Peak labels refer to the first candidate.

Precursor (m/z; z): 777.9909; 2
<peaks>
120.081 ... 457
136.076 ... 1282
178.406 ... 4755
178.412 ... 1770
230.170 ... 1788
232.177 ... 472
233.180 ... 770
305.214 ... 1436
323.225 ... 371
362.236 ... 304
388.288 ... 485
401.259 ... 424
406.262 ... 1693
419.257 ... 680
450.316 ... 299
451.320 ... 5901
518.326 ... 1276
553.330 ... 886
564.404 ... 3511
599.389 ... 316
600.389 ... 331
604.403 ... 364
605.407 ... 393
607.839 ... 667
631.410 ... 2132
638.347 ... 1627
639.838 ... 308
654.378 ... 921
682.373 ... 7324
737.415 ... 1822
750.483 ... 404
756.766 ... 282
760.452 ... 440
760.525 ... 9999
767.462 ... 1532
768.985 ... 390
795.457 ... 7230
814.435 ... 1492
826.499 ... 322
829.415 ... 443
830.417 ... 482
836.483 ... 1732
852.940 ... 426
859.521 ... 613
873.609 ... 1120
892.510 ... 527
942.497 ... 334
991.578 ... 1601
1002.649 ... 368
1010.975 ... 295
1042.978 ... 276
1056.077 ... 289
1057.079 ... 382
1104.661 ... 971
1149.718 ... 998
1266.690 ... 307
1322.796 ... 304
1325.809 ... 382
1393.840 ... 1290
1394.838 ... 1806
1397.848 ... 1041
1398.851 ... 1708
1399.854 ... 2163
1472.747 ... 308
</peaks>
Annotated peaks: 451.320 = y1 +K[+304.2071]; 564.404 = y2 +I; 760.525 = y4 +PV; 873.609 = y5 +I; 1002.649 = y6 +E; 1149.718 = y7 +F; 406.262 = b1 +[+304.2071]-T; 553.330 = b2 +F; 682.373 = b3 +E; 795.457 = b4 +I; 892.510 = b5 +P; 991.578 = b6 +V; 1104.661 = b7 +I; 654.378 = a3; 767.462 = a4; 768.985 = parent-H2O++; 120.081 = imm F; 305.214 = tag ion
Match: [+304.2071]-TFEIPVIK[+304.2071] 99%
Precursor error: -0.4 ppm
Explained intensity: 54%
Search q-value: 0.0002

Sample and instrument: Sample from Homo sapiens. Sample details: strain: HCT116; material: cell lysate; extract: soluble fraction after 48-58 °C heat gradient; multiplexed treatments: water control, O-acetyl-ADP-ribose, ADP-ribose, nicotinamide, NAD, AMP (1 mM each). The digestion used trypsin. How were the spectra acquired? On Orbitrap Fusion Lumos, using HCD.